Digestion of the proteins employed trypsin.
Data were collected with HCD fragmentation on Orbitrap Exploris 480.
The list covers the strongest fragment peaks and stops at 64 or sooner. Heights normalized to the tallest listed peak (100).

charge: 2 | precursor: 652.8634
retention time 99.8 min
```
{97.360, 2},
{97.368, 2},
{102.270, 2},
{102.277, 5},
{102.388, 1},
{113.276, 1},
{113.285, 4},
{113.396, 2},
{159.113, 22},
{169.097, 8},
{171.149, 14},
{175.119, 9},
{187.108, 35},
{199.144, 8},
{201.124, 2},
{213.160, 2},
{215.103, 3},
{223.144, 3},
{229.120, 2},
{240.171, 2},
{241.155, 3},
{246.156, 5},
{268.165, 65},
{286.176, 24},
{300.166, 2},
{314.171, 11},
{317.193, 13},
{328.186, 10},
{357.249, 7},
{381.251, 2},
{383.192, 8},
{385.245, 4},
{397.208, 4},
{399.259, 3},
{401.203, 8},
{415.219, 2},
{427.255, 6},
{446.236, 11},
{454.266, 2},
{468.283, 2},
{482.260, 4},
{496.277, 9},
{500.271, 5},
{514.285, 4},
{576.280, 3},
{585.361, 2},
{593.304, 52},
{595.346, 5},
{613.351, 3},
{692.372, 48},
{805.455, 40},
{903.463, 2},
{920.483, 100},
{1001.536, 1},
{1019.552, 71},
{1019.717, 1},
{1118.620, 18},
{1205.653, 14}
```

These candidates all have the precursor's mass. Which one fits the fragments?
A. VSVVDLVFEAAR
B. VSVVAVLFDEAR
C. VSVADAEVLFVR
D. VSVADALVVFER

A
In terms of matched b and y ions, the counts are 16 for A, 9 for B, 6 for C and 6 for D.

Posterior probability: 99%
Fragment matches: 920.483 = y8, 1019.552 = y9, 268.165 = b3-18, 593.304 = y5, 692.372 = y6, 805.455 = y7, 187.108 = b2, 286.176 = b3, 159.113 = a2, 1118.620 = y10, 1205.653 = y11, 171.149 = internal VV-28, 317.193 = y3, 446.236 = y4, 314.171 = internal VVD, 328.186 = internal VDL, 175.119 = y1, 401.203 = internal SVVD, 199.144 = internal VV, 169.097 = b2-18, 357.249 = a4, 427.255 = internal VVDL, 246.156 = y2, 595.346 = b6-18, 500.271 = b5, 385.245 = b4, 482.260 = b5-18, 613.351 = b6, 215.103 = internal VD, 576.280 = y5-17, 229.120 = internal DL, 903.463 = y8-17, 213.160 = internal LV, 585.361 = a6, 300.166 = y3-17, 201.124 = internal DL-28, 1001.536 = y9-18